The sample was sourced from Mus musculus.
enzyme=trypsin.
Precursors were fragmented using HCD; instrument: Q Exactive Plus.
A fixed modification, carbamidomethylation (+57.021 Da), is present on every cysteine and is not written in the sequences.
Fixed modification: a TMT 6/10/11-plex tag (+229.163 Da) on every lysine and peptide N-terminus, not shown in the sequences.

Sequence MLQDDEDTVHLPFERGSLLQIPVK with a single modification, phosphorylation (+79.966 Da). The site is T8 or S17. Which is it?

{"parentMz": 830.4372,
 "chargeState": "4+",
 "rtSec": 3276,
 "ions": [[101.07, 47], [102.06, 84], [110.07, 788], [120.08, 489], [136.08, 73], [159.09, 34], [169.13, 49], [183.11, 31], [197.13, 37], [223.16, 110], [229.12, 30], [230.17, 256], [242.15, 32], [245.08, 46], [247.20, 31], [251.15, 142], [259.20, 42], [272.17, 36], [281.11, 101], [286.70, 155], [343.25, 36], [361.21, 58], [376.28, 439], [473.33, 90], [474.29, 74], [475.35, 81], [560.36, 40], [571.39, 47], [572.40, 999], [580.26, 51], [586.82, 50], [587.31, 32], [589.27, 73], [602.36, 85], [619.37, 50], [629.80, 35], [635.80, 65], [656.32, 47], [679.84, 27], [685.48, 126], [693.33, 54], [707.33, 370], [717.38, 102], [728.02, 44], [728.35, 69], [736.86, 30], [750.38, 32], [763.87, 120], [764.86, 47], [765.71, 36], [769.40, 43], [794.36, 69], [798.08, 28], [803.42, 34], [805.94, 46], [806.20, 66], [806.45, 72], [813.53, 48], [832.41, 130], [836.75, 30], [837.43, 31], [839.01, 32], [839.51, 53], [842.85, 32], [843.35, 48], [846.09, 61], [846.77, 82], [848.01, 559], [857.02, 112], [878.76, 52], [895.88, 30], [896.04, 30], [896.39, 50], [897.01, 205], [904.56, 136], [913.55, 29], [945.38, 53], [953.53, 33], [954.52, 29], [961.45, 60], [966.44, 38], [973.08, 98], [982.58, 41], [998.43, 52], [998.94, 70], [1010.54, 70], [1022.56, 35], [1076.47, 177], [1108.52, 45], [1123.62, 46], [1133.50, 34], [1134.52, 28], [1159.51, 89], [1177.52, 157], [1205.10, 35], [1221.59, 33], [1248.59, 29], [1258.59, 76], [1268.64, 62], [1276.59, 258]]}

The modification resides on S17; written in full, MLQDDEDTVHLPFERGS[Phospho]LLQIPVK. Placement on S17 fits b10²⁺ at 707.33, y13²⁺ at 897.01 and b9 at 1276.59; placement on T8 does not.

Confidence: confident
Assigned peaks:
376.28  y1
475.35  y2
572.40  y3
286.70  y3²⁺
685.48  y4
813.53  y5
897.01  y13²⁺
953.53  y14²⁺
361.21  b1
474.29  b2
602.36  b3
717.38  b4
832.41  b5
961.45  b6
1076.47  b7
1177.52  b8
1276.59  b9
707.33  b10²⁺
763.87  b11²⁺
878.76  b20³⁺
848.01  y13-H3PO4²⁺
904.56  y14-H3PO4²⁺
973.08  y15-H3PO4²⁺
1159.51  b8-H2O
1258.59  b9-H2O
1268.64  b20-H3PO4²⁺
805.94  parent-H3PO4⁴⁺
169.13  int. PV-CO
197.13  int. PV
223.16  int. HL-CO
242.15  int. LQ
245.08  int. DE
251.15  int. HL
101.07  immonium Q
102.06  immonium E
110.07  immonium H
120.08  immonium F
230.17  cleaved tag
806.20  parent-H3PO4⁴⁺ isotope
806.45  parent-H3PO4⁴⁺ 2nd isotope